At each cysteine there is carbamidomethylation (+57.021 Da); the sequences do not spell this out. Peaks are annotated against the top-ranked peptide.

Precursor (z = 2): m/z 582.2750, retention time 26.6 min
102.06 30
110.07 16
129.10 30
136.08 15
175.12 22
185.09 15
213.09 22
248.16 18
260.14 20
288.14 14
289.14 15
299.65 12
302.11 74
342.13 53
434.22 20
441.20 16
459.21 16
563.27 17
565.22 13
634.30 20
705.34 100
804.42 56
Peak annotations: y2+ 248.16; y4+ 434.22; y5+ 563.27; y6+ 634.30; y7+ 705.34; y8+ 804.42; b4+ 459.21; y1-H2O+ 129.10; b2-H2O+ 213.09; b3-H2O+ 342.13; b4-H2O+ 441.20; a1+ 102.06
Call: ETEVAAEADTK (confidence 0.99)
PTMs: none; Molecular formula: C47H78N12O22; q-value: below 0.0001; Observed mass: 1162.535 Da; Residues whose order the peaks leave open: E1-E3, A8-D9, T10-K11

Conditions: Source organism: Arabidopsis thaliana. Experimental condition: strain: Columbia-0; genotype: wild type. The protease used was trypsin. Instrument = Q Exactive HF; fragmentation = HCD.